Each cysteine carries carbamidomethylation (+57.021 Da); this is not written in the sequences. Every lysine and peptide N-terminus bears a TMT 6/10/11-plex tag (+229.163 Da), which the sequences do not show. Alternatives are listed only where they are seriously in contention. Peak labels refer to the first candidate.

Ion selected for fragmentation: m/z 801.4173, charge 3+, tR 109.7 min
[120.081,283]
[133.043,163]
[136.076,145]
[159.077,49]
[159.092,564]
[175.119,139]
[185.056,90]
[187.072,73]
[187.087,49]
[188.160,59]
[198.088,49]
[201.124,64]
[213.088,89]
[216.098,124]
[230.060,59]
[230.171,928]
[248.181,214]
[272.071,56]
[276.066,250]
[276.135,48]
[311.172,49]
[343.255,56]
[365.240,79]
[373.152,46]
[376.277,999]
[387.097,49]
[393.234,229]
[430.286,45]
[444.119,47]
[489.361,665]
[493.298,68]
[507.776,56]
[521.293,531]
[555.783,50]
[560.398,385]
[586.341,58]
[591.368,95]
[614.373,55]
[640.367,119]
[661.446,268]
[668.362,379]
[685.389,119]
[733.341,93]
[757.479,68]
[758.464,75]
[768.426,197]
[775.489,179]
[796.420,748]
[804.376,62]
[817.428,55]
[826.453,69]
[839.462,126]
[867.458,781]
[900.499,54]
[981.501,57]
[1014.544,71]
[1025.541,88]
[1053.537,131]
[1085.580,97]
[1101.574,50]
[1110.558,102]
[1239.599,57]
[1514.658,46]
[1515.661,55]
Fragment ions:
376.277 → y1 +K
489.361 → y2 +L
560.398 → y3 +A
661.446 → y4 +T
775.489 → y5 +N
393.234 → b1 +Y
521.293 → b2 +Q
668.362 → b3 +F
796.420 → b4 +Q
867.458 → b5 +A
1053.537 → b6 +W
1110.558 → b7 +G
1239.599 → b8 +E
1514.658 → b10 +CD
757.479 → y5-H2O
758.464 → y5-NH3
365.240 → a1
493.298 → a2
640.367 → a3
768.426 → a4
839.462 → a5
1025.541 → a6
159.077 → internal GE-CO
187.072 → internal GE
198.088 → internal NT-H2O
216.098 → internal NT
276.066 → internal CD
276.135 → internal QF
373.152 → internal WGE
120.081 → F immonium
133.043 → C(cam) immonium
136.076 → Y immonium
159.092 → W immonium
230.171 → whole tag
1515.661 → b10 M+1
Suggested sequence: YQFQAWGECDLNTALK (confidence 99%)
Modifications: only the fixed ones | Chemical formula: C103[13C]8H166N24[15N]2O31S | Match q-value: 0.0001 | Observed mass: 2401.230 Da

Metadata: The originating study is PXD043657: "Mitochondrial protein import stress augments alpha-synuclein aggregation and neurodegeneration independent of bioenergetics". Sample origin: Mus musculus. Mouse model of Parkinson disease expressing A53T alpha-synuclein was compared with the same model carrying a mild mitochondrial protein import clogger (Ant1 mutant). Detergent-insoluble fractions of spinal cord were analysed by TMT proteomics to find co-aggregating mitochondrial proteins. Experimental condition: material: spinal cord, Triton X-100 insoluble fraction; extract: 0.5% Triton X-100 insoluble fraction. The enzyme used for digestion was trypsin. Source instrument: Orbitrap Fusion Lumos.